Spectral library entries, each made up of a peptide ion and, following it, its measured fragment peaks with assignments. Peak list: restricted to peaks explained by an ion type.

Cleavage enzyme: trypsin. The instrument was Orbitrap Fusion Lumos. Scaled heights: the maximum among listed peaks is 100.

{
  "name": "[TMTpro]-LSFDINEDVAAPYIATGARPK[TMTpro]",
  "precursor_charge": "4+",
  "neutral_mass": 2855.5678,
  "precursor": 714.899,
  "mzs": [1377.8130, 1280.7637, 1238.6185, 1117.6984, 1004.6149, 994.5490, 933.5779, 932.0157, 880.5071, 867.4937, 852.5136, 832.5302, 809.9799, 767.4235, 760.4466, 724.9288, 689.4102, 652.3970, 640.8843, 559.3522, 548.3712, 505.3289, 502.8105, 487.3169, 472.2022, 467.2932, 459.9426, 451.3190, 445.2433, 418.2972, 374.2057, 359.1186, 350.1338, 344.1443, 341.1086, 305.2135, 286.1390, 263.1019, 261.1225, 245.0770, 244.0920, 233.1276, 228.1339, 226.0816, 120.0804],
  "intensities": [10, 3, 13, 5, 11, 8, 5, 2, 37, 10, 3, 3, 11, 92, 46, 34, 100, 12, 7, 10, 8, 14, 10, 3, 3, 2, 4, 5, 3, 17, 3, 15, 3, 2, 2, 3, 4, 3, 8, 3, 11, 7, 3, 4, 3],
  "ion": ["y10", "y9", "b8", "y8", "y7", "b6", "y6", "y15^2+", "b5", "y14^2+", "a5", "y5", "y13^2+", "b4", "y12^2+", "y11^2+", "y10^2+", "b3", "y9^2+", "y8^2+", "y2", "b2", "y7^2+", "b2-H2O", "DINE internal", "y6^2+", "y10^3+", "y1", "APYI internal", "b1", "PYI internal", "NED internal", "SFD internal", "EDV internal", "NED-H2O internal", "tag ion", "DVA internal", "FD internal", "PY internal", "ED internal", "NE internal", "PY-CO internal", "IN internal", "NE-H2O internal", "immonium F"]
}
Match confidence: 0.99

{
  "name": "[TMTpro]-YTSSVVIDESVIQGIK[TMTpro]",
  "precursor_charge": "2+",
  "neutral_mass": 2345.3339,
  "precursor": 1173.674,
  "mzs": [1725.9240, 1690.9834, 1597.8695, 1504.8893, 1484.7775, 1466.7699, 1405.8181, 1385.7115, 1367.7025, 1298.6797, 1292.7317, 1177.7096, 1169.6338, 1164.6580, 1054.6082, 1048.6656, 961.6344, 941.5244, 862.5682, 842.4568, 824.4494, 814.4608, 749.4830, 743.3897, 732.4591, 731.4677, 725.3757, 656.3566, 621.4248, 569.3259, 564.4023, 468.2766, 451.3197, 440.2824, 305.2145],
  "intensities": [14, 9, 18, 9, 19, 21, 23, 23, 15, 17, 18, 24, 35, 10, 51, 13, 9, 100, 51, 66, 14, 11, 55, 43, 20, 12, 10, 16, 73, 16, 24, 52, 83, 11, 20],
  "ion": ["b13", "y13", "b12", "y11", "b11", "b11-H2O", "y10", "b10", "b10-H2O", "b9", "y9", "y8", "b8", "prec-H2O^2+", "b7", "y7", "y6", "b6", "y5", "b5", "b5-H2O", "a5", "y4", "b4", "y4-NH3", "y4-H2O", "b4-H2O", "b3", "y3", "b2", "y2", "b1", "y1", "a1", "tag ion"]
}
Match confidence: 0.99

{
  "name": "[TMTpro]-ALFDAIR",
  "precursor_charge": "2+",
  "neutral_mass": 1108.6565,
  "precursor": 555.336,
  "mzs": [822.4658, 751.4292, 734.4220, 723.4338, 636.4036, 621.3341, 604.3099, 489.3342, 474.2655, 457.2391, 447.2246, 376.2502, 376.1862, 359.2391, 348.2567, 342.2133, 334.1392, 305.2132, 288.2026, 271.1756, 175.1185, 120.0804],
  "intensities": [35, 66, 7, 5, 7, 4, 2, 21, 5, 4, 4, 18, 6, 100, 5, 5, 4, 11, 4, 7, 40, 11],
  "ion": ["b5", "b4", "y6", "a4", "b3", "y5", "y5-NH3", "b2", "y4", "y4-NH3", "LFDA internal", "b1", "LFD internal", "y3", "a1", "y3-NH3", "FDA internal", "tag ion", "y2", "y2-NH3", "y1", "immonium F"]
}
Match confidence: 0.99

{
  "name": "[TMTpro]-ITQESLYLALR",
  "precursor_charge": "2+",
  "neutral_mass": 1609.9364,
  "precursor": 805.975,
  "mzs": [1323.7435, 1252.7091, 1193.6489, 1139.6234, 1092.6005, 1075.5707, 976.5602, 964.5474, 958.5496, 863.4780, 845.4661, 835.5016, 797.4614, 796.9702, 776.4434, 748.4662, 647.4034, 635.3828, 519.3455, 472.3220, 418.2974, 390.3023, 359.2385, 359.1556, 342.2148, 305.2133, 271.1755, 175.1184],
  "intensities": [10, 16, 100, 30, 24, 6, 44, 16, 10, 24, 18, 49, 7, 16, 17, 12, 13, 10, 13, 8, 64, 35, 10, 6, 8, 32, 10, 40],
  "ion": ["b9", "b8", "y10", "b7", "y9", "y9-NH3", "b6", "y8", "b6-H2O", "b5", "b5-H2O", "y7", "prec-NH3^2+", "prec-H2O^2+", "b4", "y6", "b3", "y5", "b2", "y4", "b1", "a1", "y3", "TQE internal", "y3-NH3", "tag ion", "y2-NH3", "y1"]
}
Match confidence: 0.99

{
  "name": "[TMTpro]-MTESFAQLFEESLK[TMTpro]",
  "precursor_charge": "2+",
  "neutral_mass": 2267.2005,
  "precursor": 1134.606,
  "mzs": [1515.8328, 1368.7566, 1360.7006, 1359.6888, 1297.7278, 1213.6191, 1212.6233, 1169.6639, 1126.1018, 1099.5389, 1056.5854, 971.4863, 910.5220, 909.5212, 900.4459, 872.4451, 780.4734, 753.3736, 666.3446, 651.4347, 638.3443, 564.4015, 537.3015, 451.3194, 436.2540, 408.2596, 305.2135],
  "intensities": [13, 15, 14, 13, 12, 44, 30, 26, 23, 68, 41, 42, 21, 19, 54, 17, 41, 33, 46, 54, 14, 31, 30, 100, 69, 12, 28],
  "ion": ["y10", "y9", "b9 isotope", "b9", "y8", "b8 isotope", "b8", "y7", "prec-NH3^2+", "b7", "y6", "b6", "y5 isotope", "y5", "b5", "a5", "y4", "b4", "b3", "y3", "a3", "y2", "b2", "y1", "b1", "a1", "tag ion"]
}
Match confidence: 0.99

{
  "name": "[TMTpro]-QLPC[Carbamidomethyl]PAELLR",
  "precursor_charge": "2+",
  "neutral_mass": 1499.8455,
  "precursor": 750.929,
  "mzs": [1213.6571, 1100.5701, 1068.5845, 1051.5594, 971.5293, 955.5005, 938.4761, 858.4492, 803.4389, 775.4415, 742.4144, 741.9246, 698.4182, 681.3916, 668.3036, 643.4085, 555.2225, 546.3560, 524.3075, 518.3616, 433.2721, 426.1799, 411.2224, 405.2777, 401.2863, 384.2609, 305.2139, 298.1392, 288.2031, 271.1761, 258.0902, 175.1186],
  "intensities": [7, 15, 38, 3, 4, 100, 9, 4, 34, 7, 7, 3, 20, 9, 8, 3, 10, 57, 4, 14, 78, 5, 8, 13, 21, 3, 9, 15, 3, 4, 6, 22],
  "ion": ["b8", "b7", "y9", "y9-NH3", "b6", "y8", "y8-NH3", "y7", "b4", "a4", "prec-NH3^2+", "prec-H2O^2+", "y6", "y6-NH3", "PC[Carbamidomethyl]PAEL internal", "b3", "PC[Carbamidomethyl]PAE internal", "b2", "PAELL internal", "a2", "b1", "PC[Carbamidomethyl]PA internal", "PAEL internal", "a1", "y3", "y3-NH3", "tag ion", "PAE internal", "y2", "y2-NH3", "PC[Carbamidomethyl] internal", "y1"]
}
Match confidence: 0.99